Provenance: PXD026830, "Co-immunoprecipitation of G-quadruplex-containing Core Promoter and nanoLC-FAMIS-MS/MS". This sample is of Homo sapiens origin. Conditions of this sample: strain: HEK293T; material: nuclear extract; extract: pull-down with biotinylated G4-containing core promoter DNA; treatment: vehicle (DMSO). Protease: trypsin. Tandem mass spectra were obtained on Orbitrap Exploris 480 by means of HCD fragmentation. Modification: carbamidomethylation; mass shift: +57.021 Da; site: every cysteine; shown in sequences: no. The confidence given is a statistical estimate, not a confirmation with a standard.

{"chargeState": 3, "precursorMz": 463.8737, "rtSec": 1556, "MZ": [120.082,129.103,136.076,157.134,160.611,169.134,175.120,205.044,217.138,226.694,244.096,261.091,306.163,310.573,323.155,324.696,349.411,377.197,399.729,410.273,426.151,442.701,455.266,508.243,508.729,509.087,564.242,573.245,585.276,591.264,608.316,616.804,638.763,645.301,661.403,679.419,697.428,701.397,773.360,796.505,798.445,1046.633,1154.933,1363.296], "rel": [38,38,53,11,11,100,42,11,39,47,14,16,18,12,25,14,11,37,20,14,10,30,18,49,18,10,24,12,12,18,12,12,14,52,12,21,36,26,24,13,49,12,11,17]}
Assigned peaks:
175.12	y1
306.16	y2
377.20	y3
508.24	y4
645.30	y5
323.16	y5++
773.36	y6
508.73	y8++
573.25	y9++
638.76	y10++
442.70	y7-NH3++
564.24	y9-H2O++
217.14	a2
Proposed sequence: LMEDQQHMAMR [99%]
Modifications: none
Chemical formula: C55H92N18O18S3
Precursor mass error: -0.5 ppm
Bonds covered: 9 of 10
Taxon: Homo sapiens
Observed mass: 1388.599 Da